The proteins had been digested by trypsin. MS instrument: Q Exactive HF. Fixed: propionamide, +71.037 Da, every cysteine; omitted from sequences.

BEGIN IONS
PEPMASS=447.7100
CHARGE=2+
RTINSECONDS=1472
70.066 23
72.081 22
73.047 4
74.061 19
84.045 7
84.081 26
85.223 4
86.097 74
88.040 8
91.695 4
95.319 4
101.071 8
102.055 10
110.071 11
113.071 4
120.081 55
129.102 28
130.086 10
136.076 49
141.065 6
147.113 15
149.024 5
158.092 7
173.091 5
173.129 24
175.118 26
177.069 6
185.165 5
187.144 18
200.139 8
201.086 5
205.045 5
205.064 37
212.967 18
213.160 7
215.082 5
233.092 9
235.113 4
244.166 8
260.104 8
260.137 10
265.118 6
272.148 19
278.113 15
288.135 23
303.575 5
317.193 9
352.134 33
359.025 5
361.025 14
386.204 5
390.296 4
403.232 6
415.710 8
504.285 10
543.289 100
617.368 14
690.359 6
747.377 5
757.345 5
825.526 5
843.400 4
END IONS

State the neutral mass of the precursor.
Neutral mass: 893.405 Da; formula: (m/z − 1.00728) × 2.

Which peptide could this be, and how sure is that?
M(ox)GFPEAAR
P(correct): 99%

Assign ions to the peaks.
70.066	imm(P)
84.045	imm(E-18)
102.055	imm(E)
120.081	imm(F)
141.065	b2-64
158.092	y1-17
175.118	y1
177.069	a2
205.064	b2
272.148	y5^2
288.135	b3-64
317.193	y3
352.134	b3
415.710	precursor-64^2
543.289	y5
690.359	y6
747.377	y7

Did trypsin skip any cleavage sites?
Zero missed sites.